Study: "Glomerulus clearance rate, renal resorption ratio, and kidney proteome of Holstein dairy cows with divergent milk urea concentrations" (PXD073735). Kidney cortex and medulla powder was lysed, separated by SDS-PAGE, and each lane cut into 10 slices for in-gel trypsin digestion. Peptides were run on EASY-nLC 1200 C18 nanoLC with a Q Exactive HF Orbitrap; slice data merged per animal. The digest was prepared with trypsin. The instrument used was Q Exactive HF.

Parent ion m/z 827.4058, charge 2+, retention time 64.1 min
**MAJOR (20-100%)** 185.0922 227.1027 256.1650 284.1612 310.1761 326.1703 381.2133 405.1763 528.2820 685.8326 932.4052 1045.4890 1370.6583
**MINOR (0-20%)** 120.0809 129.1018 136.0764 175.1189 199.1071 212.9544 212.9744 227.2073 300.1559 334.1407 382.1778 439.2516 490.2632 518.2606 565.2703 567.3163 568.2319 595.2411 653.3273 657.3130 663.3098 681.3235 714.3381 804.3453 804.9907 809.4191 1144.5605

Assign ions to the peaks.
y1 175.1189
y6 804.3453
y7 932.4052
y8 1045.4890
y9 1144.5605
y11 1370.6583
y11²⁺ 685.8326
b2 185.0922
b3 284.1612
b4 381.2133
a3 256.1650
internal PE-CO 199.1071
internal PE 227.1027
internal VPE 326.1703
internal PEVLQ 567.3163

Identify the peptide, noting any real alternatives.
[Acetyl]-AAVPEVLQQQEEDR, probability 99%